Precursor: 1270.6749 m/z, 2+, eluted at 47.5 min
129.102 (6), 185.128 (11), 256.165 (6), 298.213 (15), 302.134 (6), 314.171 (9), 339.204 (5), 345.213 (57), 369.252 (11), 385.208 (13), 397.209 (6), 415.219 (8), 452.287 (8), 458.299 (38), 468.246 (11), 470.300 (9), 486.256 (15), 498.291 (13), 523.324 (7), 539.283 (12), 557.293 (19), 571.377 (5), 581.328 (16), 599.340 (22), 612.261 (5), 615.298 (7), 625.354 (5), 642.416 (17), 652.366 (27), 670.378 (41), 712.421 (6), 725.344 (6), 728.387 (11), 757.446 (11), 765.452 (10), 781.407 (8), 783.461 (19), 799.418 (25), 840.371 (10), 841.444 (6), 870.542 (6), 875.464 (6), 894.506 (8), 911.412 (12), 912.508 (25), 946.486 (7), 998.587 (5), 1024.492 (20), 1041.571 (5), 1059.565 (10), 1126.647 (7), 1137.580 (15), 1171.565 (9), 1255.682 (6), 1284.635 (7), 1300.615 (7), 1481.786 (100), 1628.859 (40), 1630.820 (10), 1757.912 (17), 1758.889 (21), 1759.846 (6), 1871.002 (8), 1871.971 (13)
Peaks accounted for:
mz,ion
129.102,y1-H2O
185.128,b2
256.165,internal-ALA
298.213,b3
302.134,internal-AET
314.171,internal-LAE
345.213,y3
369.252,b4
385.208,internal-ALAE
415.219,internal-LAET
458.299,y4
470.300,a5
498.291,b5
571.377,y5
581.328,b6-H2O
599.340,b6
612.261,internal-PEEQQ
642.416,y6
652.366,b7-H2O
670.378,b7
725.344,internal-PEEQQL
757.446,y7
765.452,b8-H2O
783.461,b8
870.542,y8
894.506,b9-H2O
912.508,b9
998.587,y9
1041.571,b10-H2O
1059.565,b10
1126.647,y10
1255.682,y11
1481.786,y13
1628.859,y14
1757.912,y15
1871.002,y16
Putative peptide: LALAETALEFPEEQQLDAILPTK
Confidence: 99%
Chemical formula: C115H186N26O38 | Share of listed intensity explained: 68% | Taxon: Akkermansia muciniphila | Measured neutral mass: 2539.335 Da

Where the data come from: In terms of species, the sample is from Akkermansia muciniphila ATCC BAA-835. Sample details: strain: MucT (ATCC BAA-835); material: cells; medium: basal medium; treatment: vehicle control; time: 21 h. For digestion, trypsin was used. Tandem mass spectra were obtained on Orbitrap Exploris 480 by means of HCD fragmentation.